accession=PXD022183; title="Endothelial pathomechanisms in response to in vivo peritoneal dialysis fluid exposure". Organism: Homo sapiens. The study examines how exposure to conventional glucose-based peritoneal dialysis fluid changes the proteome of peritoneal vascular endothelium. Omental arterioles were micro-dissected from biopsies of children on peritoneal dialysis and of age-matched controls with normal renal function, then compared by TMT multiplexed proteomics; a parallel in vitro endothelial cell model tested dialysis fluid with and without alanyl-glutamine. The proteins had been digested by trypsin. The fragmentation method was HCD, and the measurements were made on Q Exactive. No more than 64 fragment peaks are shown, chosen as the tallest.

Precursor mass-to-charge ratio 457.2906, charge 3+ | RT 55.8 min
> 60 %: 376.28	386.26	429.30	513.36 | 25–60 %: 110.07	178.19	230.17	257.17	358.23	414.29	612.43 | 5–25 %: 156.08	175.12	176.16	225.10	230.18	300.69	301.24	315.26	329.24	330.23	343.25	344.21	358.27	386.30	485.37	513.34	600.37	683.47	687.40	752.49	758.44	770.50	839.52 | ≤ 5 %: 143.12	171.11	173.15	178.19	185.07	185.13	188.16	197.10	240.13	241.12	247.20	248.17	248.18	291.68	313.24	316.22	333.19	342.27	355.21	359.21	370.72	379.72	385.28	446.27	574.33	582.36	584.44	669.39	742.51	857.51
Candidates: {"(+229.16)-LAVVASSHK(+229.16)": 0.99}
Calculated mass: 1368.8495 Da | Mass error: +0.4 ppm | Intensity explained: 59% | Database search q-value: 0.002 | Protein's organism: Homo sapiens | Precursor neutral mass: 1368.850 Da | Termini: one end was not made by the enzyme | Order not fixed by the main ion series: none
Peak annotations:
immonium H	110.07
AV-CO internal	143.12
AV internal	171.11
SH-CO internal	197.10
SH internal	225.10
cleaved tag	230.17
y2++	257.17
y3-H2O++	291.68
y3++	300.69
a1+	315.26
b1+	343.25
y1-H2O+	358.27
y5-H2O++	370.72
y1+	376.28
y5++	379.72
a2+	386.30
b2+	414.29
a3+	485.37
y2+	513.34
b3+	513.36
y3-H2O+	582.36
a4+	584.44
y3+	600.37
b4+	612.43
y4-H2O+	669.39
b5+	683.47
y4+	687.40
a6+	742.51
b6-H2O+	752.49
y5+	758.44
b6+	770.50
b7-H2O+	839.52
y6+	857.51